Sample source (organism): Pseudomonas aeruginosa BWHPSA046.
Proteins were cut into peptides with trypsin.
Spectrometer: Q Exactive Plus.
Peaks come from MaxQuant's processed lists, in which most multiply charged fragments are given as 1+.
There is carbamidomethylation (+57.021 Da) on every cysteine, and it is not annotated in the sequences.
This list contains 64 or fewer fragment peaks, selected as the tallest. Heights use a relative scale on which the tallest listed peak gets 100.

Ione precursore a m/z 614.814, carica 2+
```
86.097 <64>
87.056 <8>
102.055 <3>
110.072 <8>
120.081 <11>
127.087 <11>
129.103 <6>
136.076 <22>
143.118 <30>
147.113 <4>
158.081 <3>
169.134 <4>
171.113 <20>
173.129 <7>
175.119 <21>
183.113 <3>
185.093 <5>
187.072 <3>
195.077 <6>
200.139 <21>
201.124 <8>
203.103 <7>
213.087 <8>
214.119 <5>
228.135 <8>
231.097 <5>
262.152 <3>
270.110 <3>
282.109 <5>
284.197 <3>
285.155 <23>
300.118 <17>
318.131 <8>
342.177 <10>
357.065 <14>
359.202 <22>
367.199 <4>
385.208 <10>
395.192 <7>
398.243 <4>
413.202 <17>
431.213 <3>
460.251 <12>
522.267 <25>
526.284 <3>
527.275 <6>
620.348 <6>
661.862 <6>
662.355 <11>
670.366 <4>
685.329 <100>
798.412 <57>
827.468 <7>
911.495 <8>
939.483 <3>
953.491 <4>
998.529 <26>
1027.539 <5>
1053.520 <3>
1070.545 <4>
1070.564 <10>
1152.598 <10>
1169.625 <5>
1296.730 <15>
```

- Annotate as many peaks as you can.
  {"imm. L/I": 86.097, "a1": 102.055, "imm. Y": 136.076, "int. SL-CO": 173.129, "y1": 175.119, "int. SL-H2O": 183.113, "int. PS": 185.093, "int. SL": 201.124, "a2": 203.103, "b2-H2O": 213.087, "b2": 231.097, "y2": 262.152, "b3-H2O": 300.118, "b3": 318.131, "y3-NH3": 342.177, "y3": 359.202, "b4-H2O": 413.202, "b4": 431.213, "y4": 522.267, "b5-H2O": 526.284, "y5": 685.329, "y6": 798.412, "y7": 911.495, "y8": 998.529}

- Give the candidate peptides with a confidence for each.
  ETSLIYYPSR 0.99

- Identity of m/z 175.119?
  m/z 175.119: y1, the last residue (R), charge 1+.